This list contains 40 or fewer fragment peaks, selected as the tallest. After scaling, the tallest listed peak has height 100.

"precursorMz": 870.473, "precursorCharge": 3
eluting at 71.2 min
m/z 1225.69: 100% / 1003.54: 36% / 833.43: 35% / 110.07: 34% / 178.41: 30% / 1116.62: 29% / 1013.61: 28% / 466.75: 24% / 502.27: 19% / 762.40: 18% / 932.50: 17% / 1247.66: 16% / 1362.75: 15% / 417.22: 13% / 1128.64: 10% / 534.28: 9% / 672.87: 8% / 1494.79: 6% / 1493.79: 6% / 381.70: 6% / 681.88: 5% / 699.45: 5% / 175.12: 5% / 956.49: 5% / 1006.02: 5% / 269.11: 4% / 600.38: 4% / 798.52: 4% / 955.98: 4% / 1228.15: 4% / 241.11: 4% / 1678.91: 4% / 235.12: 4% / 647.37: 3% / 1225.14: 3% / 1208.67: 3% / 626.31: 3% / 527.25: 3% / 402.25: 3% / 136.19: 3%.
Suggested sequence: (+304.21)-NDLDAVALMHPDGSAVVVVLNR (99%)
Matched intensity: 79%
Protein's organism: Homo sapiens
Order not fixed by the main ion series: N1-D2, G13-A15, L20-N21
Interpreted peaks: 175.12 = y(1) | 402.25 = y(3) | 600.38 = y(5) | 699.45 = y(6) | 798.52 = y(7) | 1013.61 = y(10) | 1128.64 = y(11) | 1225.69 = y(12) | 1362.75 = y(13) | 681.88 = y(13)^2 | 1493.79 = y(14) | 534.28 = b(2) | 647.37 = b(3) | 762.40 = b(4) | 833.43 = b(5) | 932.50 = b(6) | 1003.54 = b(7) | 1116.62 = b(8) | 1247.66 = b(9) | 955.98 = b(16)^2 | 1208.67 = y(12)-NH3 | 672.87 = y(13)-H2O^2 | 235.12 = int HP | 241.11 = int MH-CO | 269.11 = int MH | 527.25 = int PDGSAV | 110.07 = imm. H | 956.49 = b(16)^2 13C | 1494.79 = y(14) 13C

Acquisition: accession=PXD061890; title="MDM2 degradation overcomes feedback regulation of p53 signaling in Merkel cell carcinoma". The material is from Homo sapiens. Peptides were produced with trypsin as the protease. Mass spectrometer: Orbitrap Fusion Lumos. Fragmentation method: HCD.